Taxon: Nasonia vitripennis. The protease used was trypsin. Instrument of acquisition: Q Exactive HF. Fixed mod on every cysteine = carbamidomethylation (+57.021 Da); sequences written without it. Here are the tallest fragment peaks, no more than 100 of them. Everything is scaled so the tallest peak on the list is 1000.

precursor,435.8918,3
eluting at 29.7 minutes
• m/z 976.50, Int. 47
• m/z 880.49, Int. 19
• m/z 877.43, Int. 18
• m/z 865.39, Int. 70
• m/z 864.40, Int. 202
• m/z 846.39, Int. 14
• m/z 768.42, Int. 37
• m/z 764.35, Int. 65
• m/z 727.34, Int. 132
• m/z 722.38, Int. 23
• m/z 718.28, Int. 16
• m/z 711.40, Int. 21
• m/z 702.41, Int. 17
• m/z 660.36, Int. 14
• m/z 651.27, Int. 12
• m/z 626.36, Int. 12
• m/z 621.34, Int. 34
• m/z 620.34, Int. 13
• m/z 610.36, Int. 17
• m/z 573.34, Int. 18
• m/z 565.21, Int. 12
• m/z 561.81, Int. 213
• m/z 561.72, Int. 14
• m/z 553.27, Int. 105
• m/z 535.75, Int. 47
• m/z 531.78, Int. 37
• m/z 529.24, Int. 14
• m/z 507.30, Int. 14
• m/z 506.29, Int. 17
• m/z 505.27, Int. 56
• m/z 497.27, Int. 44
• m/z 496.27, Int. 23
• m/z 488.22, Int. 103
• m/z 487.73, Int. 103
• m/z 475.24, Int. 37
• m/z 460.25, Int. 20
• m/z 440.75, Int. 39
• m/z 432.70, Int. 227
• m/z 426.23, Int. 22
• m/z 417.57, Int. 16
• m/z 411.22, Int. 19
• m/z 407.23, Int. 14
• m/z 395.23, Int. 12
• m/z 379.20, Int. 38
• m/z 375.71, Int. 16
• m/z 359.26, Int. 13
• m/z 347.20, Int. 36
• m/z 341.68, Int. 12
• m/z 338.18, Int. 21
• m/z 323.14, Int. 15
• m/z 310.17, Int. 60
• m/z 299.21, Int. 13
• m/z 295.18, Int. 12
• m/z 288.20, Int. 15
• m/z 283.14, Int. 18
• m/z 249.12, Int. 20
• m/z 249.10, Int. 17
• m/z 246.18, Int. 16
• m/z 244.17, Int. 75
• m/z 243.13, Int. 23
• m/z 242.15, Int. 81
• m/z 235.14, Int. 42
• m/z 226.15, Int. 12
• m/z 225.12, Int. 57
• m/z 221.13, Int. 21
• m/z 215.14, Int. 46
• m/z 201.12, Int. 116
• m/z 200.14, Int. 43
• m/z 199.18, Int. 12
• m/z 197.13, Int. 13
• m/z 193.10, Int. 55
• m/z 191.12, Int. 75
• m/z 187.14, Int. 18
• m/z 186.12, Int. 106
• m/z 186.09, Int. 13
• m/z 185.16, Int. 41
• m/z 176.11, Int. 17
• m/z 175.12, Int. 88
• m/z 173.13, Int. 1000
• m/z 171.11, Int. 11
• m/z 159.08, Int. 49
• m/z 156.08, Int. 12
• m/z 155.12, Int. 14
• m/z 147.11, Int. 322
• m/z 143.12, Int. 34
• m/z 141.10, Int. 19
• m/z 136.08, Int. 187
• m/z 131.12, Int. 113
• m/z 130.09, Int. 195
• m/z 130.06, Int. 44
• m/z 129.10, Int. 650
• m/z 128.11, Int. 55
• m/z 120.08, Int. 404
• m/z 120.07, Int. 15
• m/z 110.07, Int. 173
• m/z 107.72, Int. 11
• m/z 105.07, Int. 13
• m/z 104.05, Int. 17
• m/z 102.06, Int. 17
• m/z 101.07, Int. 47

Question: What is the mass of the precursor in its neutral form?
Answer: Neutral mass: 1304.654 Da; formula: (m/z − 1.00728) × 3.

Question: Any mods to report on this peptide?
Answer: None to report.

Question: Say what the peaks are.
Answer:
* 147.11 = y1 +K
* 310.17 = y2 +Y
* 411.22 = y3 +T
* 727.34 = y6 +GQM
* 864.40 = y7 +H
* 432.70 = y7 2+
* 553.27 = y9 2+ +LQ
* 201.12 = b2 +SI
* 129.10 = y1-H2O
* 130.09 = y1-NH3
* 846.39 = y7-H2O
* 487.73 = y8-H2O 2+
* 488.22 = y8-NH3 2+
* 877.43 = b8-H2O
* 173.13 = a2
* 242.15 = internal LQ
* 323.14 = internal QHG
* 379.20 = internal LQH
* 101.07 = immonium Q
* 104.05 = immonium M
* 110.07 = immonium H
* 136.08 = immonium Y

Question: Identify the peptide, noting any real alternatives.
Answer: SILQHGQMTYK
Reliability: 0.99